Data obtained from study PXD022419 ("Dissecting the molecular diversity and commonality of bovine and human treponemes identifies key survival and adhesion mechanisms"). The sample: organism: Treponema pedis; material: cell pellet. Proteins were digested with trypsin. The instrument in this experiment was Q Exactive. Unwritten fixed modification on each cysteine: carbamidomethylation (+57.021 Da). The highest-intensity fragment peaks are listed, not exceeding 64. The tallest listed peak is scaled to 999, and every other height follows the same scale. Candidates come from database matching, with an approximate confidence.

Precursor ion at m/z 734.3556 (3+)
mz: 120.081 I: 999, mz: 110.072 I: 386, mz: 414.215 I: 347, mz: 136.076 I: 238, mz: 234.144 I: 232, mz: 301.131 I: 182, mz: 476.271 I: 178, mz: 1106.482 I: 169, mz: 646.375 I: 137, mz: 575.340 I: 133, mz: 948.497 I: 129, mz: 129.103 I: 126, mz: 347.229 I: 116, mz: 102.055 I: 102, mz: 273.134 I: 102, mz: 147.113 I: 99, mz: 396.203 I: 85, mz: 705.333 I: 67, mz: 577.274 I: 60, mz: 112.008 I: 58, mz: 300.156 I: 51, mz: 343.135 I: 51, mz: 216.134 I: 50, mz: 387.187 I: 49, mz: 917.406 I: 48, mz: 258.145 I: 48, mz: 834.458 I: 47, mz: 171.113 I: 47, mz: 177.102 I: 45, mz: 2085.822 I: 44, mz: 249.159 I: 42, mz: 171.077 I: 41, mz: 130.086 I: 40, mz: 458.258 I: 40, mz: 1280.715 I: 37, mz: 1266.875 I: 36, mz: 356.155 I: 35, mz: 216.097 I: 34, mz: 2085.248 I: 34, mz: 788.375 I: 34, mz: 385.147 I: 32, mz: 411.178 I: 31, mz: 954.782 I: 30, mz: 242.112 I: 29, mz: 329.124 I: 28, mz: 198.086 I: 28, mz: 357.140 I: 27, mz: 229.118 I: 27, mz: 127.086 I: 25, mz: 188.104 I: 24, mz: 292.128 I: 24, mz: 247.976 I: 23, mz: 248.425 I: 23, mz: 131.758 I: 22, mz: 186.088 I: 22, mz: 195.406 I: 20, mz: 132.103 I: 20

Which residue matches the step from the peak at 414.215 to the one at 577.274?
A gap of 163.059 fits tyrosine (Y), residue mass 163.063.

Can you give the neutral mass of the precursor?
Mass (neutral) 2200.045 Da, computed as (m/z − 1.00728) × 3.

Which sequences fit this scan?
IYHYQTENGFNTSAVELSK
Confidence: 99%

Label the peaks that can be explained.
{"147.113": "y1", "234.144": "y2", "347.229": "y3", "476.271": "y4", "575.340": "y5", "646.375": "y6", "834.458": "y8", "948.497": "y9", "414.215": "b3", "577.274": "b4", "705.333": "b5", "1106.482": "b9", "129.103": "y1-H2O", "130.086": "y1-NH3", "216.134": "y2-H2O", "458.258": "y4-H2O", "396.203": "b3-H2O", "788.375": "b6-H2O", "917.406": "b7-H2O", "249.159": "a2", "171.113": "internal AV", "188.104": "internal NT-CO", "198.086": "internal NT-H2O", "216.097": "internal NT", "229.118": "internal VE", "258.145": "internal SAV", "273.134": "internal YH-CO", "292.128": "internal YQ", "300.156": "internal AVE", "301.131": "internal YH", "387.187": "internal SAVE", "102.055": "immonium E", "110.072": "immonium H", "120.081": "immonium F", "136.076": "immonium Y"}

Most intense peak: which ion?
m/z 120.081, ion immonium F, the immonium ion of phenylalanine.

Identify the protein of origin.
Heptaprenyl diphosphate synthase component II (TPE_1244, S6A8F5, Treponema pedis), residues 135 to 153.

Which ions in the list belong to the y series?
y1, y2, y3, y4, y5, y6, y8 and y9.

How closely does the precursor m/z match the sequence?
The m/z should be 734.3552 in theory, so the error is +0.6 ppm.